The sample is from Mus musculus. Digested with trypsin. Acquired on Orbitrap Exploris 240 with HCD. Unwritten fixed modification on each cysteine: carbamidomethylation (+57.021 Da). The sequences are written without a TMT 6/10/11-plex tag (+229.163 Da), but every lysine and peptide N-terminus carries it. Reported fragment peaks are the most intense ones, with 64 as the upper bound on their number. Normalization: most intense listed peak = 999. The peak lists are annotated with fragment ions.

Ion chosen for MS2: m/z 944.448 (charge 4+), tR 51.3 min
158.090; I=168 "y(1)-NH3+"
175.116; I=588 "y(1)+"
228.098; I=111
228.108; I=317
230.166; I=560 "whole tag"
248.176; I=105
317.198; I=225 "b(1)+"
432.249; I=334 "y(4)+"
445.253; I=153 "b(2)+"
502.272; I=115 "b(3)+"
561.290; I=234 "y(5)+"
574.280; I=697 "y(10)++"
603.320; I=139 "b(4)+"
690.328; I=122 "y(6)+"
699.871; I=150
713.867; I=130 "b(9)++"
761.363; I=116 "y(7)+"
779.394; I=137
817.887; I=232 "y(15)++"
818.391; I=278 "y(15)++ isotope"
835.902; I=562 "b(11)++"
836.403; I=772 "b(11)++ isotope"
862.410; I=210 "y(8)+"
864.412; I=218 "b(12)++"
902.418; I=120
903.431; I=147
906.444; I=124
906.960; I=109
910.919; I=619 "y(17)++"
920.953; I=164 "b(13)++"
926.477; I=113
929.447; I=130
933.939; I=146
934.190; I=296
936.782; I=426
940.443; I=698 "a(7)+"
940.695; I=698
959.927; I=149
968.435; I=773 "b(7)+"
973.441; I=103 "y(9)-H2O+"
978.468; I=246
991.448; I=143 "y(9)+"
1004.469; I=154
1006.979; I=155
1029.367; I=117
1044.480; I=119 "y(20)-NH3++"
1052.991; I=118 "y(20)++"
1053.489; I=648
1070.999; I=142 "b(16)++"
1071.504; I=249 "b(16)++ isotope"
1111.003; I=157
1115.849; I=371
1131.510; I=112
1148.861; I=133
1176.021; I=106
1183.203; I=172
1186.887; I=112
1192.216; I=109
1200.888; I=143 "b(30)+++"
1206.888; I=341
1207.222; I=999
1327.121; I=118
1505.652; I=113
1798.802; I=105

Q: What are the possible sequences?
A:
#1 SQGTYSDTKEN(deam)GINGELTSADRETAEEVSAR (probable, 95%)

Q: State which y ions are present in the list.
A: y1, y4, y5, y6, y7, y8, y9, y10, y15, y17 and y20.

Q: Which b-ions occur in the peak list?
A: b1, b2, b3, b4, b7, b9, b11, b12, b13, b16 and b30.